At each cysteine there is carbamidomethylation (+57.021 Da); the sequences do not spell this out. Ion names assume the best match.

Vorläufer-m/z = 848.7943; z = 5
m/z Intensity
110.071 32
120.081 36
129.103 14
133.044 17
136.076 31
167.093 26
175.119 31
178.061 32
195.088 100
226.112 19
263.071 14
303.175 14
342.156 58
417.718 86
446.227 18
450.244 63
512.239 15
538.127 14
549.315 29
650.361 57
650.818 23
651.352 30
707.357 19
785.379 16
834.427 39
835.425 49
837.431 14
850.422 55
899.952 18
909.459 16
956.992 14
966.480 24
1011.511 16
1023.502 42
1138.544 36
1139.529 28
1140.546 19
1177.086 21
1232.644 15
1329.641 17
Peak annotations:
| m/z | ion |
|---|---|
| 110.071 | imm(H) |
| 120.081 | imm(F) |
| 133.044 | imm(C(cam)) |
| 136.076 | imm(Y) |
| 167.093 | a(2) |
| 175.119 | y(1) |
| 195.088 | b(2) |
| 263.071 | int. DM(+15.99) |
| 303.175 | y(2) |
| 342.156 | b(3) |
| 417.718 | y(6)-H2O++ |
| 446.227 | y(7)-H2O++ |
| 450.244 | y(3) |
| 512.239 | b(9)++ |
| 538.127 | int. CDM(+15.99)D |
| 549.315 | y(4) |
| 650.361 | y(5) |
| 785.379 | b(7) |
| 834.427 | y(6)-H2O |
| 909.459 | y(7) |
| 966.480 | y(8) |
| 1023.502 | y(9) |
| 1138.544 | y(10) |
| 1232.644 | b(21)++ |
Best match: GHFLSGWHTIYLPDCRPLTVLCDM(+15.99)DTDGGGW(+15.99)TVFQR (outside chance)
Measured neutral mass: 4238.935 Da

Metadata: The sample derives from Homo sapiens. Recorded for this sample: material: hemodialysis membrane eluate; clinical group: end stage renal disease; treatment: hemodialysis; extract: chaotropic buffer elution; time: day 9; method: Orbitrap Exploris 480 with FAIMS. The protein sample was treated with trypsin for digestion. Acquired with HCD fragmentation.